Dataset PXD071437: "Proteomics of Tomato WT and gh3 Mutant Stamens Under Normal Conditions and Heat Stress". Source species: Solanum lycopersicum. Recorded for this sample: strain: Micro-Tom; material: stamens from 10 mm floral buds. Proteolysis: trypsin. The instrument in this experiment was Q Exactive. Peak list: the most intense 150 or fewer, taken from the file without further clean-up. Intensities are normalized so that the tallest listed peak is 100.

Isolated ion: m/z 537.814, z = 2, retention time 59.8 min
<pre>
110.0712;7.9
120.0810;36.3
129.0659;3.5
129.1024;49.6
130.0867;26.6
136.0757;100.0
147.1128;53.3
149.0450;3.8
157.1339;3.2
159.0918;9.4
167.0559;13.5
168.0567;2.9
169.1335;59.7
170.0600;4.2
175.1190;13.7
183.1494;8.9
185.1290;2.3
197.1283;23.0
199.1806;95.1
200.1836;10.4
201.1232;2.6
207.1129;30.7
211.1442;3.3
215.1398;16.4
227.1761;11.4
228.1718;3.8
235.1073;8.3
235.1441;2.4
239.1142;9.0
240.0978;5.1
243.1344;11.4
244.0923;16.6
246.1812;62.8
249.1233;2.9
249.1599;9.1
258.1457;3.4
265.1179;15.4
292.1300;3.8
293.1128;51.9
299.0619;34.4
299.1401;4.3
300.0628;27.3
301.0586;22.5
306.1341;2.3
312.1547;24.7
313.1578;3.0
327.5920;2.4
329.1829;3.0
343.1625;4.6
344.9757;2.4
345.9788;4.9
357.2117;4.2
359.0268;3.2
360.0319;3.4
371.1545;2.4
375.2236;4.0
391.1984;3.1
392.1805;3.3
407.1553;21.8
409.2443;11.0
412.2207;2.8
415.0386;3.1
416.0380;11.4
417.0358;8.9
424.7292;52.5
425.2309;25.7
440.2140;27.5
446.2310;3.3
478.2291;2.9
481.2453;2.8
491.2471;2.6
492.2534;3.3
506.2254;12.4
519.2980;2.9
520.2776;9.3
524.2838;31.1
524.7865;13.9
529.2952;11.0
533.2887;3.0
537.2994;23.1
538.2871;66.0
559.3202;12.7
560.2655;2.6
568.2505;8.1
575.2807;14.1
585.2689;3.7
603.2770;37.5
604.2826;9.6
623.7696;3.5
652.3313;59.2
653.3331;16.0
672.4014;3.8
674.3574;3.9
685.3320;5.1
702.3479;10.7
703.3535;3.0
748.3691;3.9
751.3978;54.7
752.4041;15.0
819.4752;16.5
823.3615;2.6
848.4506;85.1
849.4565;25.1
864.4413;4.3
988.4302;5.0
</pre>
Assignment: LIPVDQYVK, probability 99%
Modifications: none; Matched intensity: 61%; Cleavages seen: 6 of 8; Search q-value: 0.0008; Protein: Delta(24)-sterol reductase (SSR2, A0A0C6G3Q8); Location: 231-239; Precursor neutral mass: 1073.613 Da; Residues whose order the peaks leave open: D5-Q6
Identified fragments: y1 147.1128, y2 246.1812, y3 409.2443, y5 652.3313, y6 751.3978, y7 848.4506, y7²⁺ 424.7292, b2 227.1761, y1-H2O 129.1024, y1-NH3 130.0867, y2-H2O 228.1718, y4-NH3 520.2776, a2 199.1806, precursor-NH3²⁺ 529.2952, internal PV-CO 169.1335, internal IP-CO 183.1494, internal PV 197.1283, internal IP 211.1442, internal DQ 244.0923, internal QY 292.1300, internal PVD 312.1547, internal VDQ 343.1625, internal QYV 391.1984, internal DQY 407.1553, internal PVDQ 440.2140, internal VDQY 506.2254, internal PVDQY 603.2770, internal PVDQYV 702.3479, imm Y 136.0757, a2 isotope 200.1836, internal PVD isotope 313.1578, y7²⁺ isotope 425.2309, internal PVDQY isotope 604.2826, y5 isotope 653.3331, internal PVDQYV isotope 703.3535, y6 isotope 752.4041, y7 isotope 849.4565